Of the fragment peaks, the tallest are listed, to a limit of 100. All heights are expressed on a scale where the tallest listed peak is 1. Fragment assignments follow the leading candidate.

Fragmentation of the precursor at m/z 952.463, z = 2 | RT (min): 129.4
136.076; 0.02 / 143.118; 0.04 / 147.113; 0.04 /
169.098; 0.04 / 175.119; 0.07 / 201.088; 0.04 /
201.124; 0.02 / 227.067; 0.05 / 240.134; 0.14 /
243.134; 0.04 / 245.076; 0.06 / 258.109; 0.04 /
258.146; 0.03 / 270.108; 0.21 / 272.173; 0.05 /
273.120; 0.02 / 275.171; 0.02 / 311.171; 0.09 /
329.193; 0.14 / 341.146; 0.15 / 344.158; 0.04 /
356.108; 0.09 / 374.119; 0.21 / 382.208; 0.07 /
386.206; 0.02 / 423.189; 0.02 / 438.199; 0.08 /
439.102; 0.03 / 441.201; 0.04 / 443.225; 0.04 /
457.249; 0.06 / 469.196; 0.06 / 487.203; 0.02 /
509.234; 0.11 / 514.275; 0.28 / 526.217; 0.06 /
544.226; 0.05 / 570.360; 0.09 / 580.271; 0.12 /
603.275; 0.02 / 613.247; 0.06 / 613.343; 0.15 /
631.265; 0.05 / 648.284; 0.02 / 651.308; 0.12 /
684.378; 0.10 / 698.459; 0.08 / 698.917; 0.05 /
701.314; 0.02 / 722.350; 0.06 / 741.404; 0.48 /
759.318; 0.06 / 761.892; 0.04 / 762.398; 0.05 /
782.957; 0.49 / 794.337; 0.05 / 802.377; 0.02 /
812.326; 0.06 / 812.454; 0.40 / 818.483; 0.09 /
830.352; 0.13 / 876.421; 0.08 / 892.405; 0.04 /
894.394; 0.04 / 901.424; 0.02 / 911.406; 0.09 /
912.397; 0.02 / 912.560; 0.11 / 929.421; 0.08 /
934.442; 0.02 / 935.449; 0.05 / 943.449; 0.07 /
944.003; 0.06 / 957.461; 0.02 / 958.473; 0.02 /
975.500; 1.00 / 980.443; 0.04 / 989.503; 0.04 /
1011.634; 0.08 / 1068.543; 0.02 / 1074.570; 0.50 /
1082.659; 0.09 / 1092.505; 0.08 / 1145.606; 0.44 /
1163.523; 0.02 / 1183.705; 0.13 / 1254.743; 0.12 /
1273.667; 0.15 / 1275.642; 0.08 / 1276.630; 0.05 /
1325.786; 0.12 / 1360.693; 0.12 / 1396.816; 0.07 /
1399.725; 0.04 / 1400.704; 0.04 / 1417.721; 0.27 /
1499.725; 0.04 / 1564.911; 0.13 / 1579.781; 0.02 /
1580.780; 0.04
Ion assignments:
175.12  y1 +R
272.17  y2 +P
329.19  y3 +G
457.25  y4 +Q
514.28  y5 +G
613.34  y6 +V
684.38  y7 +A
741.40  y8 +G
975.50  y10 +YA
1074.57  y11 +V
1145.61  y12 +A
1273.67  y13 +Q
1360.69  y14 +S
1417.72  y15 +G
245.08  b2 +ED
374.12  b3 +E
487.20  b4 +L
544.23  b5 +G
631.27  b6 +S
759.32  b7 +Q
830.35  b8 +A
929.42  b9 +V
1163.52  b11 +YA
958.47  y10-17
1399.73  y15-18
1400.70  y15-17
227.07  b2-18
356.11  b3-18
469.20  b4-18
526.22  b5-18
613.25  b6-18
911.41  b9-18
912.40  b9-17
901.42  a9
943.45  precursor-18^2
240.13  int(LGS-18)
243.13  int(EL)
258.15  int(LGS)
273.12  int(GSQ)
344.16  int(GSQA)
386.21  int(LGSQ)
136.08  Y immonium
Possible peptides: {"EDELGSQAVYAGAVGQGPR": "near certain"}
Modifications: none; Elemental formula: C80H126N24O30; Monoisotopic mass: 1902.9072 Da; Share of listed intensity explained: 55%; Cleavages seen: 16 of 18; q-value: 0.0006

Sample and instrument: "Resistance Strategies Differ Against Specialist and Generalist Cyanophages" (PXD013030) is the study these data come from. The digest was prepared with trypsin. How were the spectra acquired? On Q Exactive, using HCD.